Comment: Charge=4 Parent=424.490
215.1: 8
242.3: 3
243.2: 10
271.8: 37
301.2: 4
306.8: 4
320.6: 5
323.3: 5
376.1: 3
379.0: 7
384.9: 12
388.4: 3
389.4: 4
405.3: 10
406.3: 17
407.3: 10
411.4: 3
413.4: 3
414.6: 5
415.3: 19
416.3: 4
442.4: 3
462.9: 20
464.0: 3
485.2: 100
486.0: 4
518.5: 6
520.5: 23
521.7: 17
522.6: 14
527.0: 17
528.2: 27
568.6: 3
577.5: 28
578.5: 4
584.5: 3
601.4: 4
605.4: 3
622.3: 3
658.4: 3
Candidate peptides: {"LEGDLKGPEVDIKGPK": 0.60}
What each peak is: 485.2 y14+++; 271.8 y5++; 577.5 b11++; 528.2 b5+; 520.5 y10++; 415.3 b4+; 243.2 b2+; 301.2 y3+; 416.3 b4+ iso1; 584.5 y11++

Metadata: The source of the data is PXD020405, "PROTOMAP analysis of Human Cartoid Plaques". Biological source: Homo sapiens. Sample details: material: carotid atherosclerotic plaque tissue; clinical group: carotid atherosclerosis; method: SDS-PAGE in-gel tryptic digest, label-free LC-MS/MS; fraction: gel band 1. Protein cleavage by trypsin. Fragmentation technique: CID. The fragment scans are low resolution (about ±0.5 m/z).